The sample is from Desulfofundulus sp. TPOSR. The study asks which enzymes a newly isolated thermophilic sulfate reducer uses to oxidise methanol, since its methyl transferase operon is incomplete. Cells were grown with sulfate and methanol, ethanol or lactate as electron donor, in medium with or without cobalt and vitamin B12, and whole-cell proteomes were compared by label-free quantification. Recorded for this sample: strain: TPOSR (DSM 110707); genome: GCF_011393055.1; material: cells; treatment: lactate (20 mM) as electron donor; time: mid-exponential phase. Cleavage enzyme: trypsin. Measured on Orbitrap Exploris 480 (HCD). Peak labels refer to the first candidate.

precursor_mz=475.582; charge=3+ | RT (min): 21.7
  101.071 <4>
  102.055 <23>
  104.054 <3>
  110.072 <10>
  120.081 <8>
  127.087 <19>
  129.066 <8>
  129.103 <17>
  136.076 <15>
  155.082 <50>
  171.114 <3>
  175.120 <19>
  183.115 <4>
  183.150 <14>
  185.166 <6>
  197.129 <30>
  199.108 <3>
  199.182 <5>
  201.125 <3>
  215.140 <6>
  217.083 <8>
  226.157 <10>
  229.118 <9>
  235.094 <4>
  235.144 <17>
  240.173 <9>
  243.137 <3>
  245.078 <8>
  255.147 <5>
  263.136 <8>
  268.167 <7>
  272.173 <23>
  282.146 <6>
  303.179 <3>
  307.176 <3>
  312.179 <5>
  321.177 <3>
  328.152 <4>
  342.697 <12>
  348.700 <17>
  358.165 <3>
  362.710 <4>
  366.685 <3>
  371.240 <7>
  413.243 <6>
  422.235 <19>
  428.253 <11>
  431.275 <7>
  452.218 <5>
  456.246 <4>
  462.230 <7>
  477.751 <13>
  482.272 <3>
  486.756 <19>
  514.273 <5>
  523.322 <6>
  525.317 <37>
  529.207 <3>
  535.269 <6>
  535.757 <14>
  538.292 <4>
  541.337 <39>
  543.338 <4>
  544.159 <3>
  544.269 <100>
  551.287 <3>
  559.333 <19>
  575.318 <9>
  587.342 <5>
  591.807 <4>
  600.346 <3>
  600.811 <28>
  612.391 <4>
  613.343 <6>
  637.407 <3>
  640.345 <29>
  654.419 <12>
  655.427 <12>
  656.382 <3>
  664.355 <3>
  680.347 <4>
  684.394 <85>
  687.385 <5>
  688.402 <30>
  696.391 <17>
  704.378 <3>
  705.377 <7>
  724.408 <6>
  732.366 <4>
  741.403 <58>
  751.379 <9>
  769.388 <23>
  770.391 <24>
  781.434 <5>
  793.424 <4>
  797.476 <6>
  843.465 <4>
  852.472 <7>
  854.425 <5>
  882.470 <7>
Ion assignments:
175.120,y1+ +R
303.179,y2+ +Q
431.275,y3+ +K
559.333,y4+ +Q
696.391,y5+ +H
348.700,y5++
843.465,y6+ +F
422.235,y6++
486.756,y7++ +E
544.269,y8++ +D
600.811,y9++ +I
477.751,y7-H2O++
535.269,y8-H2O++
535.757,y8-NH3++
591.807,y9-H2O++
197.129,a2+
358.165,internal-IDE
529.207,internal-DEFH
101.071,immonium Q
102.055,immonium E
110.072,immonium H
120.081,immonium F
Peptide matches:
#1 [Gln->pyro-Glu]-QIIDEFHQKQR: 0.99
Modified residues: cyclisation to pyroglutamate on the N-terminus
Calculated mass: 1423.7208 Da
Share of listed intensity explained: 31%
Observed mass: 1423.724 Da